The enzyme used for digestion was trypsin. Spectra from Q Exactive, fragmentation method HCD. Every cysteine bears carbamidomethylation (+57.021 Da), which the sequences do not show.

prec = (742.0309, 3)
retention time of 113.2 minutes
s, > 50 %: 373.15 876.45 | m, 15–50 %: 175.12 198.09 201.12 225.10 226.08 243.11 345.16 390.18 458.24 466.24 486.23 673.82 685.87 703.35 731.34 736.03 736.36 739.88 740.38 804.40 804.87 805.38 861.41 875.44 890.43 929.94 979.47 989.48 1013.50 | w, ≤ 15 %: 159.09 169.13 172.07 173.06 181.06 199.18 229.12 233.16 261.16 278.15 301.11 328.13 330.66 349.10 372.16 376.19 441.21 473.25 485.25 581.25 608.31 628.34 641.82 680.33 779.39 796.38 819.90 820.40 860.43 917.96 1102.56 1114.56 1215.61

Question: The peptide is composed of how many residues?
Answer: 19 residues in total.

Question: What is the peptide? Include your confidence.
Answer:
1) QNFLLFDMTTHPVVDSTMK	0.99

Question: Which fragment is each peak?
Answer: 876.45: y8, 373.15: b3-17, 805.38: y14^2+ isotope, 804.87: y14^2+, 861.41: y15^2+, 486.23: b4-17, 736.36: precursor-17^3+, 243.11: b2, 390.18: b3, 466.24: y4, 731.34: y13^2+, 226.08: b2-17, 673.82: y12^2+, 1013.50: y9, 736.03: precursor-18^3+, 225.10: b2-18, 1114.56: y10, 372.16: b3-18, 233.16: internal FL-28, 376.19: internal LFD, 261.16: internal FL, 917.96: y16^2+, 1215.61: y11, 581.25: y5, 680.33: y6, 278.15: y2, 608.31: y11^2+, 860.43: b7-18, 779.39: y7, 485.25: b4-18

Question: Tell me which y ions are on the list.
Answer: y2, y4, y5, y6, y7, y8, y9, y10, y11, y12, y13, y14, y15 and y16.

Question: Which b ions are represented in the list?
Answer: b2 and b3.